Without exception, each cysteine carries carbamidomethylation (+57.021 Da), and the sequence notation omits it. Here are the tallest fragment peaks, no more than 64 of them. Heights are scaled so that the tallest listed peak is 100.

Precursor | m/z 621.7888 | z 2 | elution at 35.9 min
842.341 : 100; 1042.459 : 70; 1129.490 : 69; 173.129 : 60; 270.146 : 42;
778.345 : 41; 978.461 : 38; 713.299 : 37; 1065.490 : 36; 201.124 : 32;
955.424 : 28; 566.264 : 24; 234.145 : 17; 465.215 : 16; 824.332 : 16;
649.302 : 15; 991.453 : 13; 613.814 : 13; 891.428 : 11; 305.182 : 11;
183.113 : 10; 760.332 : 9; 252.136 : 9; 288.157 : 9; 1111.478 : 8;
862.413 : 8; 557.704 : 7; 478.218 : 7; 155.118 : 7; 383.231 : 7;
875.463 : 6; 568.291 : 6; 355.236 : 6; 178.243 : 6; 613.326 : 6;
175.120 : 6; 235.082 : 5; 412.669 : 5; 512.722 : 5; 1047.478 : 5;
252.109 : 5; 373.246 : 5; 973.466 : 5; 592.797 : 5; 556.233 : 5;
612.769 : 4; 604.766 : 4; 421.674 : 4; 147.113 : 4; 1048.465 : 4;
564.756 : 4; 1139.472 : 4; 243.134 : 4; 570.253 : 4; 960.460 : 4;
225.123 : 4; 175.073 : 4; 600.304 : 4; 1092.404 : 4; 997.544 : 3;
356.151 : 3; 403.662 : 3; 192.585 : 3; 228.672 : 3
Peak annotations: 147.113: y1 +K; 234.145: y2 +S; 305.182: y3 +A; 465.215: y4 +C; 566.264: y5 +T; 713.299: y6 +M[Oxidation]; 842.341: y7 +E; 421.674: y7 2+; 955.424: y8 +I; 478.218: y8 2+; 1042.459: y9 +S; 1129.490: y10 +S; 201.124: b2 +IS; 288.157: b3 +S; 649.302: y6-CH4SO; 778.345: y7-CH4SO; 824.332: y7-H2O; 412.669: y7-H2O 2+; 891.428: y8-CH4SO; 978.461: y9-CH4SO; 512.722: y9-H2O 2+; 1065.490: y10-CH4SO; 1111.478: y10-H2O; 183.113: b2-H2O; 270.146: b3-H2O; 383.231: b4-H2O; 173.129: a2; 175.073: internal SS; 225.123: internal IE-H2O; 243.134: internal IE
What it could be:
1. ISSIEM[Oxidation]TCASK (99%)
Calculated mass: 1241.5632 Da
Precursor error: -0.1 ppm
Intensity explained: 80%
Bond coverage: 10 of 10
Source protein: transketolase (tkt-1, O17759)
Order taken from the database: none

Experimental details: organism=Caenorhabditis elegans. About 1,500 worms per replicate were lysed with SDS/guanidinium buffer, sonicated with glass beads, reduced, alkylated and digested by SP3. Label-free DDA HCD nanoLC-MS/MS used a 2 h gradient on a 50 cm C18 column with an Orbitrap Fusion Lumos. Recorded for this sample: material: whole body; genotype: wild type; treatment: Escherichia coli OP50 (control); time: 12 h post L4 (young adult); medium: peptone-free medium plates. Proteolysis: trypsin. Fragmentation was carried out by HCD, with Orbitrap Fusion Lumos as the instrument.